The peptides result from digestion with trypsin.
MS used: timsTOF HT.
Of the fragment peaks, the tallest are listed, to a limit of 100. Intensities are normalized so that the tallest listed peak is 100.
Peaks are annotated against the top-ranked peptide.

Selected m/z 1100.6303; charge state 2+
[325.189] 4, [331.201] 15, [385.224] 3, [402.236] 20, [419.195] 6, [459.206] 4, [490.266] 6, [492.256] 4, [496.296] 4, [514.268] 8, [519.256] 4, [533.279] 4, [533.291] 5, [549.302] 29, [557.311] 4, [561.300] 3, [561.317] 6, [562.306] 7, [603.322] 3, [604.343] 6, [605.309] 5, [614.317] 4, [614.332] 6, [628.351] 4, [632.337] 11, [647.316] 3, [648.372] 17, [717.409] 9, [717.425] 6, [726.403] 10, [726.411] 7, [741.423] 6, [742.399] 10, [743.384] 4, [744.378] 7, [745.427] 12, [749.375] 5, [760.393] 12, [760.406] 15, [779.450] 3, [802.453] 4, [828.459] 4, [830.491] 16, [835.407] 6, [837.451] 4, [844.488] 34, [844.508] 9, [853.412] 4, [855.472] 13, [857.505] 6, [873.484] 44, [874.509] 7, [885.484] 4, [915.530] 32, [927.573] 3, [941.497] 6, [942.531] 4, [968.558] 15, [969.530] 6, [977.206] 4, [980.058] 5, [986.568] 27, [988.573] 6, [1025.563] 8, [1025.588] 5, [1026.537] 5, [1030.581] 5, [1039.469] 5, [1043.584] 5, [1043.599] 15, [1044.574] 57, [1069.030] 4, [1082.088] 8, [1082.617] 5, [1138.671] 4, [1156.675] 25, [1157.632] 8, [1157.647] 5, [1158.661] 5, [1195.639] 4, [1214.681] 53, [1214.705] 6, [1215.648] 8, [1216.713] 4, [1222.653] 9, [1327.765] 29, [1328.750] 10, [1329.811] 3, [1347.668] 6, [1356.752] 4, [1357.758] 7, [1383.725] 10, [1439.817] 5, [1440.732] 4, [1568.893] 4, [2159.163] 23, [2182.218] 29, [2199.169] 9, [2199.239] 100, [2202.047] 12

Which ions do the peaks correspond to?
y3 331.20, y4 402.24, y5 549.30, y6 648.37, y8 844.49, y9 915.53, y10 1044.57, y11 1157.65, y12 1214.68, y13 1327.77, y15 1568.89, y19²⁺ 980.06, b4 490.27, b5 561.30, b6 632.34, b7 760.39, b8 873.48, b9 986.57, b10 1043.58, b11 1156.68, b13 1356.75, b3-H2O 325.19, b6-H2O 614.33, b7-H2O 742.40, b8-H2O 855.47, b9-H2O 968.56, b9-NH3 969.53, b10-H2O 1025.59, b11-H2O 1138.67, a6 604.34, a13 1328.75, y11 13C 1158.66, b13 13C 1357.76

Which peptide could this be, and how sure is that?
LQTFAAQLLGIEAPVVFAPSK 99%
Probable co-eluting peptide: SMVTIAYSGEVPYNEKEALALEALGEVATIK, 3+, precursor 1099.58. Ions: b4 419.20, y7 717.41, b8 853.41, y10 1030.58, y12 1214.71, y20 2159.16